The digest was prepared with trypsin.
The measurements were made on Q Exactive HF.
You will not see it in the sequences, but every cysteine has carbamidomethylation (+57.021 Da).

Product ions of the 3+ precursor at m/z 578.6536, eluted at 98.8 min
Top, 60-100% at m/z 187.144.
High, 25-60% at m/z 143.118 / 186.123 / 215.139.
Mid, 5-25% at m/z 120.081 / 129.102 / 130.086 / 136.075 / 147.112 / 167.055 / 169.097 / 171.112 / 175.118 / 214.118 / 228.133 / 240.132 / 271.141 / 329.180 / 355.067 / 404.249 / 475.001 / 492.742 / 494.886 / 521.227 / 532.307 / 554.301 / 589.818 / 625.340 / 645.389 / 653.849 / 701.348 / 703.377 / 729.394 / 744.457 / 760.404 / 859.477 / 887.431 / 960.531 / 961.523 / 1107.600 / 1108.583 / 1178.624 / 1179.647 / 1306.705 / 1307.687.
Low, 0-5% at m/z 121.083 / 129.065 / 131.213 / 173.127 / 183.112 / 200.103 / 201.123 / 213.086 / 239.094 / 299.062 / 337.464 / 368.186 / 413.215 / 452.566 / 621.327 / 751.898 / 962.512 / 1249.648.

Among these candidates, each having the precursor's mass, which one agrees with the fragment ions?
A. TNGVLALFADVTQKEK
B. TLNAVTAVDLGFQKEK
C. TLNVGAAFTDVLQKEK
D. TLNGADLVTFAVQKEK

Pick C, TLNVGAAFTDVLQKEK. How many b and y ions does each candidate match? 6 for A, 7 for B, 18 for C and 7 for D.

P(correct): 0.99
Assignments: 120.081: Imm-F; 121.083: Imm-F isotope; 129.065: GA internal; 129.102: y1-H2O; 130.086: y1-NH3; 147.112: y1; 186.123: NV-CO internal; 187.144: a2; 200.103: GAA internal; 214.118: NV internal; 215.139: b2; 228.133: LN internal; 271.141: NVG internal; 329.180: b3; 404.249: y3; 532.307: y4; 554.301: y9++; 589.818: y10++; 625.340: y11++; 645.389: y5; 653.849: y12++; 703.377: y13++; 744.457: y6; 751.898: y14-NH3++; 760.404: y14++; 859.477: y7; 960.531: y8; 1107.600: y9; 1178.624: y10; 1306.705: y12